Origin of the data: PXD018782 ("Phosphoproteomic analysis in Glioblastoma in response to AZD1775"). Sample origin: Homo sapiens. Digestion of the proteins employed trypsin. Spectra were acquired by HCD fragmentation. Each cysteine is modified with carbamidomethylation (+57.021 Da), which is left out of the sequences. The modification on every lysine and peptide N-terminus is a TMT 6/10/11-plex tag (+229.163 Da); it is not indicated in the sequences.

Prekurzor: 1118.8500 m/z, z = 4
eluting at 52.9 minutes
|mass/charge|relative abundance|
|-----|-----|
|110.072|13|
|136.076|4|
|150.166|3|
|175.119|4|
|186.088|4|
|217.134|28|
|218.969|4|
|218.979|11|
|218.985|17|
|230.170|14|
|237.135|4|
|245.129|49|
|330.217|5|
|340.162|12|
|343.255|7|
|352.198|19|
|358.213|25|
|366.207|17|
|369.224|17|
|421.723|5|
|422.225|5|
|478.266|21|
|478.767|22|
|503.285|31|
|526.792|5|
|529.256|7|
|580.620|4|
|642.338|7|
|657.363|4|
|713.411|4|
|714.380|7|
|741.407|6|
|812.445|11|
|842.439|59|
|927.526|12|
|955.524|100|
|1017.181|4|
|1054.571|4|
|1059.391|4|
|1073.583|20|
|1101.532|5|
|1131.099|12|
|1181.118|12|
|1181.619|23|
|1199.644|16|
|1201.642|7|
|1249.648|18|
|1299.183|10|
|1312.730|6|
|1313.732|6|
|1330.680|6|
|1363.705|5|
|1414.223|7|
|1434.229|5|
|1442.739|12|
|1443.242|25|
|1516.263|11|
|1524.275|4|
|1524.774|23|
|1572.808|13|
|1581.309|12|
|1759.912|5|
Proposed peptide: LCPGGQLPFLLYGTEVHTDTNKIEEFLEAVLCPPR
Posterior probability: 0.99
Next best: none
Elemental formula: C197[13C]8H321N47[15N]2O58S2
Monoisotopic mass: 4471.3326 Da
Mass error: +8.6 ppm
Explained intensity: 74%
From protein: Chloride intracellular channel protein 1 (CLIC1, O00299)
Residues: 58-92
Species: Homo sapiens
Residues the ladder does not order: P3-G4, P8-F9, T18-K22, I23-E24, L27-E28
What each peak is: 955.524 -> b7, 842.439 -> b6, 245.129 -> int PF, 503.285 -> b2, 217.134 -> int PF-CO, 1443.242 -> y23^2+ iso1, 358.213 -> int LPF, 1181.619 -> y18^2+ iso1, 352.198 -> y3-NH3, 1249.648 -> y19^2+, 369.224 -> y3, 1199.644 -> b9, 230.170 -> intact tag, 110.072 -> immonium H, 1572.808 -> y13, 340.162 -> int PGGQ, 1442.739 -> y23^2+, 1181.118 -> y18^2+, 927.526 -> a7, 812.445 -> y7, 1299.183 -> y20^2+, 1414.223 -> y22^2+, 1201.642 -> y10, 642.338 -> y5, 529.256 -> y4, 714.380 -> b5, 343.255 -> b1, 1330.680 -> y11, 741.407 -> y6, 1313.732 -> b10 iso1, 1312.730 -> b10, 1434.229 -> y23-NH3^2+, 1363.705 -> y21^2+, 186.088 -> int GQ, 1524.275 -> y24^2+, 1054.571 -> y9, 175.119 -> y1, 657.363 -> b4, 136.076 -> immonium Y, 237.135 -> int VH